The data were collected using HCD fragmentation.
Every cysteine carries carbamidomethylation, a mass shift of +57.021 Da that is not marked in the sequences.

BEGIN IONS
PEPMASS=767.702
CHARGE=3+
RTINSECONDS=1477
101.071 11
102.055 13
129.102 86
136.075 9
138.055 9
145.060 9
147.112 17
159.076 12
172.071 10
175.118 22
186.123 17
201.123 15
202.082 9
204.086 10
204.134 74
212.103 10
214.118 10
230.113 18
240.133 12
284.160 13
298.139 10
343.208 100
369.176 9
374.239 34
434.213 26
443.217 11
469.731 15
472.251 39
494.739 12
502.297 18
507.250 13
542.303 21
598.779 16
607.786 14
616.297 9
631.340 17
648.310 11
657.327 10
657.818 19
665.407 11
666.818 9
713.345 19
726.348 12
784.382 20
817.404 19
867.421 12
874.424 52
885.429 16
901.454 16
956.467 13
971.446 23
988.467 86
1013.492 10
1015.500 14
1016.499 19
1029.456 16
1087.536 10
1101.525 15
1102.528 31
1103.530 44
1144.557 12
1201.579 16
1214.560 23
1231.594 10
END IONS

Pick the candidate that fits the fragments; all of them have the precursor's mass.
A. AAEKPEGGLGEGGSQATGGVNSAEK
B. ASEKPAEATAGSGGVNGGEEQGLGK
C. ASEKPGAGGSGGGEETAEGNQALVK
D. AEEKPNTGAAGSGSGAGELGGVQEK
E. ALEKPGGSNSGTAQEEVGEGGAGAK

ASEKPAEATAGSGGVNGGEEQGLGK, labeled B.

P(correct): 0.99
Peaks accounted for: imm(Q) = 101.071, imm(E) = 102.055, y1-H2O = 129.102, int. GS = 145.060, y1 = 147.112, b2 = 159.076, int. NG = 172.071, y2-H2O = 186.123, int. GSG = 202.082, y2 = 204.134, int. TAG-H2O = 212.103, int. VN = 214.118, int. TAG = 230.113, int. PAE = 298.139, int. PAEA = 369.176, y4 = 374.239, b9-H2O++ = 434.213, b9++ = 443.217, b10-H2O++ = 469.731, y10++ = 494.739, y5 = 502.297, b11++ = 507.250, b14-H2O++ = 598.779, b14++ = 607.786, y6 = 631.340, b15-H2O++ = 648.310, b7 = 713.345, b8 = 784.382, y8 = 817.404, b9-H2O = 867.421, y9 = 874.424, b9 = 885.429, b10 = 956.467, y10-NH3 = 971.446, y10 = 988.467, b11 = 1013.492, y11 = 1087.536, y12 = 1144.557, y13 = 1201.579, b14 = 1214.560